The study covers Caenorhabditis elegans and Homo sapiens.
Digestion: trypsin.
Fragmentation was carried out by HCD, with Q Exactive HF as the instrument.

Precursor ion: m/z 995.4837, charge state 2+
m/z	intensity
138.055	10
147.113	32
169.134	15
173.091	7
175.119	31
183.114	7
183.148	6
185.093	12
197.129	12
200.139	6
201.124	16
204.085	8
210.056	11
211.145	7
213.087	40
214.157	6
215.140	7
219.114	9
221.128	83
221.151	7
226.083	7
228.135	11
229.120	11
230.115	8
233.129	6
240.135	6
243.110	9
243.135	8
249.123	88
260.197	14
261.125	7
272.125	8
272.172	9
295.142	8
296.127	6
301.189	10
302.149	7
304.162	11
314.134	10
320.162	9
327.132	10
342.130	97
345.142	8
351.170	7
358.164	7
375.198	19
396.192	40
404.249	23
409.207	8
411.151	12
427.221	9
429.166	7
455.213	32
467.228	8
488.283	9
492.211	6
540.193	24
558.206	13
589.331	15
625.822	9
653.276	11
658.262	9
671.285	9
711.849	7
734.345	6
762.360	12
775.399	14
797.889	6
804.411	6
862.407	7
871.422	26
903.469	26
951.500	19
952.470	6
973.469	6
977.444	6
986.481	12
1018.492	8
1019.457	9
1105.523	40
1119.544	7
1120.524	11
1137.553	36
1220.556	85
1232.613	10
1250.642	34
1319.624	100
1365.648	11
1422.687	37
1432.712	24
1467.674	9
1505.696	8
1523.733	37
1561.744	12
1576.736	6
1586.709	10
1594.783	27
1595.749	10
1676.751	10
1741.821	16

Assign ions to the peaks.
249.123	b2
221.128	a2
396.192	b3
1422.687	y13
1523.733	y14
1137.553	y10
1250.642	y11
147.113	y1
1594.783	y15
871.422	y16++
404.249	y4
260.197	y2
986.481	parent-H2O++
1120.524	y10-NH3
1586.709	b14
625.822	y11++
320.162	internal-FAT
467.228	b4
345.142	internal-ATGD
230.115	internal-ATG
1119.544	y10-H2O
711.849	y13++
302.149	internal-FAT-H2O
797.889	y15++

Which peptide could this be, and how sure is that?
TFFATGDIGEFREDGSLK
How sure: 99%

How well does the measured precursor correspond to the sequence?
A theoretical m/z of 995.4813 puts the error at +2.4 ppm.

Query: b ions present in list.
b2, b3, b4 and b14.

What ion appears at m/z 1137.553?
m/z 1137.553 is labelled y10, which refers to the last 10 residues (GEFREDGSLK), charge 1+.

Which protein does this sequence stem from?
long-chain-fatty-acid--CoA ligase (acs-17, A0A4V0ING4, Caenorhabditis elegans), residues 561 to 578.